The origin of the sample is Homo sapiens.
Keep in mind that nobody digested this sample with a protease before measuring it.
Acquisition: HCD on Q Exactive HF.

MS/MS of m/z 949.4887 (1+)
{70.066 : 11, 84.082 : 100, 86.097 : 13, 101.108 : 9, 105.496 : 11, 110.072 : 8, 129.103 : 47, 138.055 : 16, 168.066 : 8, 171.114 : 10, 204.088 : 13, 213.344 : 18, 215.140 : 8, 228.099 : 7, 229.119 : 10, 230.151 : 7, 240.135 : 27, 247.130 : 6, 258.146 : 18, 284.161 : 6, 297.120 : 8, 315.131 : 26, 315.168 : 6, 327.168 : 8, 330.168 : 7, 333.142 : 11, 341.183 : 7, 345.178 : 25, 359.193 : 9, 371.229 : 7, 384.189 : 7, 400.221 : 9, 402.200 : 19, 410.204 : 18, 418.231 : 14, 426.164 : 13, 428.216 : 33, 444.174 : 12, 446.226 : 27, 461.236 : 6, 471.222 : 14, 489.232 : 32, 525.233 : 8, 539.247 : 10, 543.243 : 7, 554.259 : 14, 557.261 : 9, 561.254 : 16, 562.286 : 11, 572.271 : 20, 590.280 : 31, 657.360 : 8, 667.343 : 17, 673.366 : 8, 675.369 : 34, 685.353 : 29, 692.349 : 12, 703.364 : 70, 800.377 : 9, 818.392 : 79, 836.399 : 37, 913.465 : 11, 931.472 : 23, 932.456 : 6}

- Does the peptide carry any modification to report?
  No, there is none to report.

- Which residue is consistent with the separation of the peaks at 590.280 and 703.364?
  The distance between the peaks is 113.084, which fits the residue mass of leucine or isoleucine (L/I), 113.084.

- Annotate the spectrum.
  247.13 y2 +DL
692.35 y7
258.15 b2 +KE
345.18 b3 +S
402.20 b4 +G
489.23 b5 +S
590.28 b6 +T
703.36 b7 +L
818.39 b8 +D
229.12 y2-H2O
384.19 b4-H2O
471.22 b5-H2O
572.27 b6-H2O
685.35 b7-H2O
800.38 b8-H2O
101.11 a1
230.15 a2
461.24 a5
562.29 a6
675.37 a7
931.47 parent-H2O
932.46 parent-NH3
330.17 internal TLD
333.14 internal SGST
359.19 internal GSTL
84.08 imm(K-NH3)
86.10 imm(L/I)

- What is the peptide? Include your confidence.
  KESGSTLDL
Probability: 99%

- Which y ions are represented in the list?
  y2 and y7.

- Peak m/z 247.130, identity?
  m/z 247.130 is due to y2, that is, the last 2 residues (DL), charge 1+.